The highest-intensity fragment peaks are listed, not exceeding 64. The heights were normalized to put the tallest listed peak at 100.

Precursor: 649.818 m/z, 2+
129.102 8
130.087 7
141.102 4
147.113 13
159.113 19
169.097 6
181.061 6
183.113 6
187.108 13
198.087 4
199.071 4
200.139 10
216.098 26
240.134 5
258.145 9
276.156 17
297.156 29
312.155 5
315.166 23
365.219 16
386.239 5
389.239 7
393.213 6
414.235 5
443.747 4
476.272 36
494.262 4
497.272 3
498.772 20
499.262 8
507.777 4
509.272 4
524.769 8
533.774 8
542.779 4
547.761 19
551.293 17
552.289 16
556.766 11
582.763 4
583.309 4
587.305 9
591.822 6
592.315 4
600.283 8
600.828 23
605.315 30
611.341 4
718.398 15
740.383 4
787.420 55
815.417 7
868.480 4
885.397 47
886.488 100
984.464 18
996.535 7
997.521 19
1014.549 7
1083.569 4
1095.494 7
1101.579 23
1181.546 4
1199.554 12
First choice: VSQVS(+79.97)LESLEK (99%)
Theoretical neutral mass: 1297.6167 Da | Intensity explained: 76% | Precursor neutral mass: 1297.621 Da | Stretches of unproven order: none
Fragment matches:
129.102 8 y_1-H2O
130.087 7 y_1-NH3
141.102 4 ?
147.113 13 y_1
159.113 19 a_2
169.097 6 b_2-H2O
181.061 6 ?
183.113 6 ?
187.108 13 b_2
198.087 4 SQ-H2O internal
199.071 4 ?
200.139 10 ?
216.098 26 SQ internal
240.134 5 ?
258.145 9 y_2-H2O
276.156 17 y_2
297.156 29 b_3-H2O
312.155 5 ?
315.166 23 b_3
365.219 16 ?
386.239 5 a_4
389.239 7 y_3
393.213 6 ?
414.235 5 b_4
443.747 4 y_8-H3PO4++
476.272 36 y_4
494.262 4 ?
497.272 3 ?
498.772 20 ?
499.262 8 ?
507.777 4 y_9-H3PO4++
509.272 4 ?
524.769 8 ?
533.774 8 ?
542.779 4 ?
547.761 19 y_9-H2O++
551.293 17 y_10-H3PO4++
552.289 16 ?
556.766 11 y_9++
582.763 4 ?
583.309 4 ?
587.305 9 y_5-H2O
591.822 6 ?
592.315 4 ?
600.283 8 y_10++
600.828 23 precursor-H3PO4++
605.315 30 y_5
611.341 4 ?
718.398 15 y_6
740.383 4 ?
787.420 55 y_7-H3PO4
815.417 7 ?
868.480 4 ?
885.397 47 y_7
886.488 100 y_8-H3PO4
984.464 18 y_8
996.535 7 ?
997.521 19 ?
1014.549 7 y_9-H3PO4
1083.569 4 ?
1095.494 7 y_9-NH3
1101.579 23 y_10-H3PO4
1181.546 4 y_10-H2O
1199.554 12 y_10

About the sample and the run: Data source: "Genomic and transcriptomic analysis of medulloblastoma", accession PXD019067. The biological material was derived from Mus musculus. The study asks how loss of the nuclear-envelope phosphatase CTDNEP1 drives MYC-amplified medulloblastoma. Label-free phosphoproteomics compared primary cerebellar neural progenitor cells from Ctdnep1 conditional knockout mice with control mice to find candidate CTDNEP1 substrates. Primary cerebellar neural progenitor cells, trypsin digestion, phosphopeptide analysis; nano-LC (EASY-nLC 1200, PepMap C18, 260 min gradient) on Orbitrap Fusion Lumos, data-dependent HCD MS/MS, label-free; PEAKS Studio 8.5. Sample details: material: cerebellar neural progenitor cells (primary culture); extract: phosphopeptides. The enzyme used for digestion was trypsin.